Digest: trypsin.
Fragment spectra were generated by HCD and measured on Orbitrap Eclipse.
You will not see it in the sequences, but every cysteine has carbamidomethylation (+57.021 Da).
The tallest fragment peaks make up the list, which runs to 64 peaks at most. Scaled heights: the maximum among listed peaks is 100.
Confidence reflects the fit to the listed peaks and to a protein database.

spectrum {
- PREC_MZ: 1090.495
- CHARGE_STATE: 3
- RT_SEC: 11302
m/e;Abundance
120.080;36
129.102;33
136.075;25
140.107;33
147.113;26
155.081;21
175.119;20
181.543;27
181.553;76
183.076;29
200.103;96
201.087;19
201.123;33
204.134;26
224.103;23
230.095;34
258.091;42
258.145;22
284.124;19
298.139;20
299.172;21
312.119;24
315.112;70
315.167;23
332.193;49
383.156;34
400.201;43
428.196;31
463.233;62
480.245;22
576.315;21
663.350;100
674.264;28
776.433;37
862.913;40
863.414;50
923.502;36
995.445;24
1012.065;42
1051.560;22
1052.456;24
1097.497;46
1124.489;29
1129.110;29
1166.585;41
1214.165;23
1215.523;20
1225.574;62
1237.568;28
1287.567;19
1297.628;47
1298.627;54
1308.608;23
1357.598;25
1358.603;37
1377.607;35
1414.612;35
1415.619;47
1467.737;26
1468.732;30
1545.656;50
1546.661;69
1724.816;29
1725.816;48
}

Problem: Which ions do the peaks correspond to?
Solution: y1 (147.113); y3 (332.193); y4 (463.233); y5 (576.315); y6 (663.350); y7 (776.433); y8 (923.502); y9 (1051.560); y10 (1166.585); y11 (1297.628); y13 (1467.737); y15 (1724.816); y15++ (862.913); b2 (200.103); b3 (299.172); b9 (1052.456); b12 (1357.598); b13 (1414.612); b14 (1545.656); y1-H2O (129.102); y2-NH3 (258.145); y3-NH3 (315.167); b2-NH3 (183.076); internal PCG (315.112); internal PCGI (428.196); internal PCGIMD (674.264); immonium F (120.080); y15++ M+1 (863.414); y11 M+1 (1298.627); b12 M+1 (1358.603); b13 M+1 (1415.619); y13 M+1 (1468.732); b14 M+1 (1546.661); y15 M+1 (1725.816)

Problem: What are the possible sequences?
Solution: AQVCQQAEHSFAGMPCGIMDQFISLMGQK
Match probability: 99%
Runners-up: n/a
Probably mixed in: KSDLFQDDLYPDTAGPEAALEAEEWFEGK/3 at m/z 1091.17, with y2 (204.134); y4 (480.245); y8 (995.445); y9 (1124.489); b10 (1225.574); y10 (1237.568); y11 (1308.608)